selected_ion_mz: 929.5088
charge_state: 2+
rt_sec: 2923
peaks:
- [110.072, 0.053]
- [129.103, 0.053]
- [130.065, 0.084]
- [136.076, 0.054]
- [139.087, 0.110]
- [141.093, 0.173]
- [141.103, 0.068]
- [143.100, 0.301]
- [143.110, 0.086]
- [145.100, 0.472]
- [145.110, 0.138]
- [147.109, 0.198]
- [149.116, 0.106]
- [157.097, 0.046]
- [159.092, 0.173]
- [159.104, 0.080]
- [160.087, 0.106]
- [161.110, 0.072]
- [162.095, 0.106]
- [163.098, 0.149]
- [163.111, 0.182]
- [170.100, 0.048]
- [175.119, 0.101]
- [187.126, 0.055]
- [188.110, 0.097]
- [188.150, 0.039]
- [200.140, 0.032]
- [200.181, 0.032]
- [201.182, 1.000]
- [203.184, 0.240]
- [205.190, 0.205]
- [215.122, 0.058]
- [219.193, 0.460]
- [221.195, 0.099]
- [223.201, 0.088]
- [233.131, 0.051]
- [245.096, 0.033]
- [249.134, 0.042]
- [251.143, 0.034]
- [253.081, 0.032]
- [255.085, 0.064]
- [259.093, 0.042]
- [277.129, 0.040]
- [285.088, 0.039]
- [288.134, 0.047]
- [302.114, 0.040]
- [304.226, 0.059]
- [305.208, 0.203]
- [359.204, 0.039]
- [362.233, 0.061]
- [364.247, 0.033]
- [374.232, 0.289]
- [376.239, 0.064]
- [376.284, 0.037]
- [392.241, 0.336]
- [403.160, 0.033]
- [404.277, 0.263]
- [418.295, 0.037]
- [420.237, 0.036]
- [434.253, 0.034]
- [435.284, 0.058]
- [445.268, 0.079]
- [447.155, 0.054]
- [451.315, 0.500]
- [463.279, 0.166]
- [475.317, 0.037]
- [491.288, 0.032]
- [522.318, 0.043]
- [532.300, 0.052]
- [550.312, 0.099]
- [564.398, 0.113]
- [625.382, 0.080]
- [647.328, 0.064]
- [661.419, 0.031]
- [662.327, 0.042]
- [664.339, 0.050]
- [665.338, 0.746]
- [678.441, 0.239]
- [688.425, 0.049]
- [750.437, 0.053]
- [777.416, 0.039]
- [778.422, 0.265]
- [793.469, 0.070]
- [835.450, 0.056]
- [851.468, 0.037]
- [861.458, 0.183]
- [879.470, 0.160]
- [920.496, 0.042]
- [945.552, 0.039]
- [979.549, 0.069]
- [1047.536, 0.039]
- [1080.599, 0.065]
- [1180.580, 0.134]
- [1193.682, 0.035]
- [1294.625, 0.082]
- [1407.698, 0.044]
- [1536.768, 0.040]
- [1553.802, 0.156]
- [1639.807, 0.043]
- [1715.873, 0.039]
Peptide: [+304.2054]-SASDLTWDNLK[+304.2054]
Confidence: confident, 99%
Modified residues: an iTRAQ 8-plex tag on the N-terminus and an iTRAQ 8-plex tag on K11 | Precursor error: -3.4 ppm | Intensity explained: 34% | Bond coverage: 10 of 10 | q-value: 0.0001 | Protein match: Serotransferrin (TF, P02787) | Position in protein: 454-464 | Species: Homo sapiens | Neutral mass: 1857.003 Da
Marked peaks: 159.092 -> imm. W | 364.247 -> a1 | 392.241 -> b1 | 403.160 -> int(TWD) | 435.284 -> a2 | 445.268 -> b2-H2O | 451.315 -> y1 | 463.279 -> b2 | 522.318 -> a3 | 532.300 -> b3-H2O | 550.312 -> b3 | 564.398 -> y2 | 647.328 -> b4-H2O | 661.419 -> y3-NH3 | 665.338 -> b4 | 678.441 -> y3 | 778.422 -> b5 | 793.469 -> y4 | 861.458 -> b6-H2O | 879.470 -> b6 | 920.496 -> p-H2O++ | 979.549 -> y5 | 1047.536 -> b7-H2O | 1080.599 -> y6 | 1180.580 -> b8 | 1193.682 -> y7 | 1294.625 -> b9 | 1407.698 -> b10

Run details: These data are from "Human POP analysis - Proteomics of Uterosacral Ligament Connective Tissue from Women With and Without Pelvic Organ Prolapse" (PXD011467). The sample material stems from Homo sapiens. Sample conditions: material: uterosacral ligament connective tissue. Enzyme used for proteolysis: trypsin. MS instrument: Q Exactive.